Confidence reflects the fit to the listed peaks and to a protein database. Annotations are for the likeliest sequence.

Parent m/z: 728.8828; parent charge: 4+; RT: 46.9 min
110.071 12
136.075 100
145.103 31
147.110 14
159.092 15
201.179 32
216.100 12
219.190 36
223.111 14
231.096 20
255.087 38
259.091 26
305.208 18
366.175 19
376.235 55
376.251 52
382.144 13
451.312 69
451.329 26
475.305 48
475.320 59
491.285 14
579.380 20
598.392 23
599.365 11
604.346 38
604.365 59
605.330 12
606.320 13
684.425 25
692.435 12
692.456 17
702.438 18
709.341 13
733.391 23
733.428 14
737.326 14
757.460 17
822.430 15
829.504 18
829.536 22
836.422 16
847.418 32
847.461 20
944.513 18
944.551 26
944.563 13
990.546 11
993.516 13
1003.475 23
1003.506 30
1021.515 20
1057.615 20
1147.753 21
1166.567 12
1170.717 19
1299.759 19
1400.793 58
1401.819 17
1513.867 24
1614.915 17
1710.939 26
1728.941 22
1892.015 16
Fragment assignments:
- 451.312: y1 +K[iTRAQ8plex]
- 579.380: y2 +Q
- 692.456: y3 +L
- 829.504: y4 +H
- 944.551: y5 +D
- 1057.615: y6 +I
- 1170.717: y7 +L
- 1299.759: y8 +E
- 1400.793: y9 +T
- 1513.867: y10 +L
- 757.460: y10++
- 1614.915: y11 +T
- 1892.015: y13 +YN
- 376.251: b1 +[iTRAQ8plex]-A
- 475.320: b2 +V
- 604.365: b3 +E
- 733.391: b4 +E
- 847.461: b6 +GG
- 1021.515: b8 +SS
- 1710.939: y12-H2O
- 1003.506: b8-H2O
- 1166.567: b9-H2O
- 993.516: a8
- 216.100: NT internal
- 231.096: TE internal
- 259.091: EE internal
- 366.175: IDH internal
- 110.071: H immonium
- 136.075: Y immonium
Proposed peptide: [iTRAQ8plex]-AVEEGGSSYNTLTELIDHLQK[iTRAQ8plex]
Confidence: confident
Modifications: an iTRAQ 8-plex tag on the N-terminus and an iTRAQ 8-plex tag on K21; Formula: C113[13C]14H206N32[15N]2O43; Calculated monoisotopic mass: 2911.5388 Da; Precursor error: -12.6 ppm; Bonds covered: 17 of 20; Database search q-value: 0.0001; Organism: Arachis hypogaea

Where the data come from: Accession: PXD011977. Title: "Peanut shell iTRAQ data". The sample was sourced from Arachis hypogaea. Recorded for this sample: run type: fraction series; material: shell; extract: high-pH reversed-phase peptide fraction; itraq channels: mixed treatment conditions. Digest: trypsin. The instrument in this experiment was TripleTOF 5600.